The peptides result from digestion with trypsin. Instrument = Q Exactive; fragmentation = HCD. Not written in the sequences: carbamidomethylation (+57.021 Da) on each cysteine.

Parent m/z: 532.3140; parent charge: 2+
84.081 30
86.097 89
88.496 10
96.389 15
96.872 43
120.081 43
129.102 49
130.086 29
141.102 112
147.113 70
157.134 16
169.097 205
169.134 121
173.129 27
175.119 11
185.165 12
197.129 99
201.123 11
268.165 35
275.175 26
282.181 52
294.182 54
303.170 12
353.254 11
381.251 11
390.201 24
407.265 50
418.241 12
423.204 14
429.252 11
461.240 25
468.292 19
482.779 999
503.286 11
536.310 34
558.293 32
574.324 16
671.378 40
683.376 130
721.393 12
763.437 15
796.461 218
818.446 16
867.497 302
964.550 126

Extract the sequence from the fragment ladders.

The precursor m/z of 532.3140 at charge 2+ translates to a neutral mass of 1062.613 Da.

y ladder, read from the C-terminal end, beginning with water plus a proton (19.018):
y1 147.113: +128.095 = K
y2 294.182: +147.069 = F
y3 407.265: +113.083 = L/I
y4 536.310: +129.045 = E
y5 683.376: +147.066 = F
y6 796.461: +113.085 = L/I
y7 867.497: +71.036 = A
y8 964.550: +97.053 = P
MH+ - last y ion: 99.07 = V

Reading the b ions from the N-terminus, with a proton (1.007) as the start:
b2 197.129: +196.122 = tentatively P + V, order unknown
b3 268.165: +71.036 = A
b4 381.251: +113.086 = L/I

Peptide match VPALFELFK; calc. mass 1062.611 Da. The steps do not tell L from I, so the letters chosen there are not shown by the ladders.

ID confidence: 99%
What each peak is: 84.081 immonium K-NH3 | 86.097 immonium L/I | 120.081 immonium F | 129.102 y1-H2O | 130.086 y1-NH3 | 141.102 internal-PA-CO | 147.113 y1 | 169.097 internal-PA | 169.134 a2 | 197.129 b2 | 268.165 b3 | 282.181 internal-PAL | 294.182 y2 | 353.254 a4 | 381.251 b4 | 390.201 internal-LFE | 407.265 y3 | 429.252 internal-PALF | 461.240 internal-ALFE | 482.779 y8++ | 503.286 internal-LFEL | 536.310 y4 | 558.293 internal-PALFE | 671.378 internal-PALFEL | 683.376 y5 | 796.461 y6 | 867.497 y7 | 964.550 y8